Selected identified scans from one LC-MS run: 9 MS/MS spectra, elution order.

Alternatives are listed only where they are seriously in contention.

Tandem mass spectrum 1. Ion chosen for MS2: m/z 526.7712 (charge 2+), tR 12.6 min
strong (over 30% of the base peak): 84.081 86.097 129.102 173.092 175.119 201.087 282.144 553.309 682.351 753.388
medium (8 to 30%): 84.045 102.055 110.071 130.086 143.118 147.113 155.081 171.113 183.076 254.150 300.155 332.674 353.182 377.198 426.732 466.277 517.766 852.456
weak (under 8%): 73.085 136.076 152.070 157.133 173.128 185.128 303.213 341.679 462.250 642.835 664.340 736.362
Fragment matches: 84.05 -> imm(E-H2O) | 84.08 -> imm(K-NH3) | 102.06 -> a1 | 136.08 -> imm(Y) | 143.12 -> int(AV-CO) | 171.11 -> int(AV) | 173.09 -> a2 | 175.12 -> y1 | 183.08 -> b2-H2O | 201.09 -> b2 | 282.14 -> b3-H2O | 300.16 -> b3 | 303.21 -> y2 | 332.67 -> y5-H2O^2+ | 341.68 -> y5^2+ | 353.18 -> b4-H2O | 377.20 -> y6^2+ | 426.73 -> y7^2+ | 462.25 -> y8^2+ | 466.28 -> y3 | 517.77 -> precursor-H2O^2+ | 553.31 -> y4 | 664.34 -> y5-H2O | 682.35 -> y5 | 736.36 -> y6-NH3 | 753.39 -> y6 | 852.46 -> y7
Hits:
  EAVAESYKR 99%
PTMs: none
Mass error: -1.9 ppm
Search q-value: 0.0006
Observed mass: 1051.528 Da

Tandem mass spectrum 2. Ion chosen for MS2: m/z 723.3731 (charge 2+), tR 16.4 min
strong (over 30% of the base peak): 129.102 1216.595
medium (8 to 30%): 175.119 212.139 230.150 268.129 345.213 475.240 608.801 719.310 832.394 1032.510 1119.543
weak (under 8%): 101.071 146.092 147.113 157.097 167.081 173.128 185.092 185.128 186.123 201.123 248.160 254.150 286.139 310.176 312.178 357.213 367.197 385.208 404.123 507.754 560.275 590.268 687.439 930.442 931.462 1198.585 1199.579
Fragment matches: 157.10 -> int(PS-CO) | 167.08 -> int(PS-H2O) | 173.13 -> int(TV-CO) | 175.12 -> y1 | 185.09 -> int(PS) | 201.12 -> int(TV) | 212.14 -> b2-H2O | 230.15 -> b2 | 268.13 -> int(PST-H2O) | 286.14 -> int(PST) | 310.18 -> b3-NH3 | 312.18 -> y2 | 385.21 -> int(PSTV) | 475.24 -> y3 | 507.75 -> y8-H2O^2+ | 560.28 -> y9^2+ | 590.27 -> y4 | 608.80 -> y10^2+ | 719.31 -> y5 | 832.39 -> y6 | 931.46 -> y7 | 1032.51 -> y8 | 1119.54 -> y9 | 1198.59 -> y10-H2O | 1199.58 -> y10-NH3 | 1216.60 -> y10
Hits:
  TKPSTVLEDYHR 99%
PTMs: none
Mass error: +0.4 ppm
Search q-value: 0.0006
Observed mass: 1444.732 Da

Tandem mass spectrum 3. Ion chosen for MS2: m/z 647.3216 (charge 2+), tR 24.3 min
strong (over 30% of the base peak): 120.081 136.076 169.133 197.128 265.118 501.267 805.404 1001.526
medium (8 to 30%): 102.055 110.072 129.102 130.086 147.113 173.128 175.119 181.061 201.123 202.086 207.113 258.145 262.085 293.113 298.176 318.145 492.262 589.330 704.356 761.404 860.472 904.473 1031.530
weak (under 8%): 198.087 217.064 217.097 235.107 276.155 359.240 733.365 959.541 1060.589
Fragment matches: 102.06 -> imm(E) | 136.08 -> imm(Y) | 169.13 -> int(PV-CO) | 173.13 -> int(VT-CO) | 175.12 -> y1 | 197.13 -> int(PV) | 201.12 -> int(VT) | 265.12 -> a2 | 293.11 -> b2 | 298.18 -> int(PVT) | 359.24 -> y3 | 492.26 -> y9-H2O^2+ | 501.27 -> y9^2+ | 589.33 -> y5 | 704.36 -> y6 | 805.40 -> y7 | 904.47 -> y8 | 1001.53 -> y9
Hits:
  YEPVTDTEALR 99%
PTMs: none
Mass error: +2.9 ppm
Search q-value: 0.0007
Observed mass: 1292.629 Da

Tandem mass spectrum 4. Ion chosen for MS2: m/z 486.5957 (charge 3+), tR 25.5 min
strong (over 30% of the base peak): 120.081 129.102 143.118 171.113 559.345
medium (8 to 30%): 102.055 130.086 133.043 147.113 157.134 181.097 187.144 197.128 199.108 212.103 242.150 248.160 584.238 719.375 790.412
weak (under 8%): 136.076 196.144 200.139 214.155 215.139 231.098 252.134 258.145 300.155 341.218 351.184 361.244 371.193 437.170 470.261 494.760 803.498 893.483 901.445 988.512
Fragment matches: 102.06 -> imm(E) | 129.10 -> y1-H2O | 130.09 -> y1-NH3 | 133.04 -> imm(C(cam)) | 143.12 -> a2 | 147.11 -> y1 | 171.11 -> b2 | 181.10 -> int(PT-H2O) | 187.14 -> int(TL-CO) | 197.13 -> int(TL-H2O) | 199.11 -> int(PT) | 214.16 -> a3 | 215.14 -> int(TL) | 242.15 -> b3 | 248.16 -> y2 | 300.16 -> int(AVE) | 341.22 -> b4 | 351.18 -> y6-H2O^2+ | 361.24 -> y3 | 470.26 -> b5 | 494.76 -> y9^2+ | 559.35 -> y5 | 719.38 -> y6 | 790.41 -> y7 | 988.51 -> y9
Hits:
  AVAVEPTAC(cam)PTLTK 99%
PTMs: carbamidomethylation on C9
Mass error: +3.9 ppm
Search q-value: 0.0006
Observed mass: 1456.765 Da

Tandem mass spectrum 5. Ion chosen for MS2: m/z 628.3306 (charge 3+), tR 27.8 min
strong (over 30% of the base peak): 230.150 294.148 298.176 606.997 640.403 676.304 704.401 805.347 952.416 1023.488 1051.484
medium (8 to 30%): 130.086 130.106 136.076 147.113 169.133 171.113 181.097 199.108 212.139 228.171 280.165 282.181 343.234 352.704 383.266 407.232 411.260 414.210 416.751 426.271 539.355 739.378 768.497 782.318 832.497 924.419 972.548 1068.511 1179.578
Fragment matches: 130.09 -> y1-NH3 | 147.11 -> y1 | 171.11 -> int(PT-CO) | 181.10 -> int(PT-H2O) | 199.11 -> int(PT) | 228.17 -> int(VK) | 230.15 -> y2-CH4SO | 280.17 -> int(PTV-H2O) | 294.15 -> y2 | 298.18 -> int(PTV) | 343.23 -> y3-CH4SO | 352.70 -> y6^2+ | 407.23 -> y3 | 411.26 -> int(PTVI) | 414.21 -> b3 | 416.75 -> y7^2+ | 426.27 -> int(VKPT) | 607.00 -> precursor-CH4SO^3+ | 640.40 -> y6-CH4SO | 676.30 -> b5 | 704.40 -> y6 | 768.50 -> y7-CH4SO | 805.35 -> b6 | 832.50 -> y7 | 924.42 -> a7 | 952.42 -> b7 | 1023.49 -> a8 | 1051.48 -> b8 | 1179.58 -> b9
Hits:
  RQEFDEFVKPTVIM(ox)K 99%
PTMs: oxidation on M14
Mass error: +2.2 ppm
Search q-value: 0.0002
Observed mass: 1881.970 Da

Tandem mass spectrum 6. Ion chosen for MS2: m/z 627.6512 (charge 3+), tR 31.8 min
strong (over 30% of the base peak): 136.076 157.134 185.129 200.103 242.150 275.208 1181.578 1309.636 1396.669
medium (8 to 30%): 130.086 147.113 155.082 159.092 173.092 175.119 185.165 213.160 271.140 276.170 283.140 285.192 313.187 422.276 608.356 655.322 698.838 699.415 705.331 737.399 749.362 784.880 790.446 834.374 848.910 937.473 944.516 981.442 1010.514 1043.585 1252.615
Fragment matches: 130.09 -> y1-NH3 | 147.11 -> y1 | 155.08 -> int(AT-H2O) | 157.13 -> a2 | 159.09 -> imm(W) | 173.09 -> int(AT) | 185.13 -> b2 | 200.10 -> int(AGA) | 242.15 -> b3 | 271.14 -> int(AGAA) | 275.21 -> y2 | 276.17 -> int(FK) | 285.19 -> a4 | 313.19 -> b4 | 422.28 -> y3 | 608.36 -> y4 | 655.32 -> y11^2+ | 698.84 -> y12^2+ | 737.40 -> y5 | 749.36 -> y13^2+ | 784.88 -> y14^2+ | 848.91 -> y16^2+ | 1010.51 -> y7 | 1181.58 -> y9 | 1252.62 -> y10 | 1309.64 -> y11 | 1396.67 -> y12
Hits:
  LAGAATSGAGNC(cam)LEWFKK 99%
PTMs: carbamidomethylation on C12
Mass error: +3.6 ppm
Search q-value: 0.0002
Observed mass: 1879.932 Da

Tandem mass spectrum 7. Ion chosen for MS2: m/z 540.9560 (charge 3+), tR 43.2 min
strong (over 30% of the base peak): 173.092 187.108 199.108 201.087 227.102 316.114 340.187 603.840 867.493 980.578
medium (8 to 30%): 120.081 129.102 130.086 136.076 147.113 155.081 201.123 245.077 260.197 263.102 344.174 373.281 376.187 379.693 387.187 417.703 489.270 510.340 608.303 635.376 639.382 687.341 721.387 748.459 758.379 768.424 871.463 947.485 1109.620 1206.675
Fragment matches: 129.10 -> y1-H2O | 130.09 -> y1-NH3 | 147.11 -> y1 | 173.09 -> a2 | 199.11 -> int(PE-CO) | 201.09 -> b2 | 227.10 -> int(PE) | 245.08 -> int(ED) | 260.20 -> y2 | 316.11 -> b3 | 340.19 -> int(PEI) | 373.28 -> y3 | 510.34 -> y4 | 603.84 -> y10^2+ | 639.38 -> y5 | 768.42 -> y6 | 867.49 -> y7 | 980.58 -> y8 | 1109.62 -> y9 | 1206.68 -> y10
Hits:
  AEDVPEIVEEHLLK 99%
PTMs: none
Mass error: +3.4 ppm
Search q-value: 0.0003
Observed mass: 1619.846 Da

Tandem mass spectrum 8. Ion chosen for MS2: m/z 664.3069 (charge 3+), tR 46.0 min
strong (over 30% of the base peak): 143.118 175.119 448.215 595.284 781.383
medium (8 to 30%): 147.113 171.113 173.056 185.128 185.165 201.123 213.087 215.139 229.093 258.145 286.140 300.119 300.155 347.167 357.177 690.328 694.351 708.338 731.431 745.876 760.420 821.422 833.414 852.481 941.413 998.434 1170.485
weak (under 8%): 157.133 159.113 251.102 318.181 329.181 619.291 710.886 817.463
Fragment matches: 143.12 -> int(GI-CO) | 157.13 -> int(AL-CO) | 171.11 -> int(GI) | 173.06 -> int(GD) | 175.12 -> y1 | 185.13 -> int(AL) | 286.14 -> int(LGD) | 318.18 -> b3 | 347.17 -> y3 | 357.18 -> int(ALGD) | 448.22 -> y4 | 595.28 -> y5 | 619.29 -> b6-H2O | 690.33 -> b7-H2O | 694.35 -> y6 | 708.34 -> b7 | 781.38 -> y7 | 821.42 -> b8 | 941.41 -> y8 | 998.43 -> y9 | 1170.49 -> y11
Hits:
  FGIM(ox)TAALGDGC(cam)SVFTGDR 99%
PTMs: oxidation on M4 and carbamidomethylation on C12
Mass error: +3.2 ppm
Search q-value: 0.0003
Observed mass: 1989.899 Da

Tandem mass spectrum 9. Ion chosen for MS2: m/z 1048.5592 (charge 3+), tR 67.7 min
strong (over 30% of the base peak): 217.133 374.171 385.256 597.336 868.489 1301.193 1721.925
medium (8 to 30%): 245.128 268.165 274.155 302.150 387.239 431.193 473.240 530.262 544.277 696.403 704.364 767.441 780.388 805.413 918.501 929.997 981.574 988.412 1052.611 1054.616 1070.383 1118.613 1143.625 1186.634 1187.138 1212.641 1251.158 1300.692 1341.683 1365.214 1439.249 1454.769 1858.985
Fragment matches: 217.13 -> int(PF-CO) | 245.13 -> int(PF) | 268.17 -> b3 | 302.15 -> int(GPF) | 374.17 -> int(PFE) | 385.26 -> y3 | 431.19 -> int(GPFE) | 473.24 -> int(PFEV) | 544.28 -> b5 | 597.34 -> y5 | 696.40 -> y6 | 767.44 -> y7 | 868.49 -> y8 | 930.00 -> y17^2+ | 981.57 -> y9 | 1052.61 -> y10 | 1186.63 -> y22^2+ | 1187.14 -> y22^2+ M+1 | 1212.64 -> y11 | 1251.16 -> y23^2+ | 1300.69 -> y24^2+ | 1301.19 -> y24^2+ M+1 | 1341.68 -> y12 | 1365.21 -> y25^2+ | 1454.77 -> y13 | 1721.93 -> y16 | 1858.99 -> y17
Hits:
  IGPFEVESALLEHPAVLEC(cam)AITAVPDPIR 99%
PTMs: carbamidomethylation on C19
Mass error: +5.9 ppm
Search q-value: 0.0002
Observed mass: 3142.656 Da

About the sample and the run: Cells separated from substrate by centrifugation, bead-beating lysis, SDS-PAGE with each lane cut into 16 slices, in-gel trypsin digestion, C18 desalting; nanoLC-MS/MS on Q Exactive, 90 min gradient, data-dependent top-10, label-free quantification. Sample conditions: organism: SEM1b microbial consortium (Ruminiclostridium thermocellum, Coprothermobacter proteolyticus, Methanothermobacter thermautotrophicus and others); material: cells from culture; medium: spruce cellulose medium; time: 23 h. Proteolysis was carried out with trypsin. Spectra were recorded on Q Exactive using HCD fragmentation.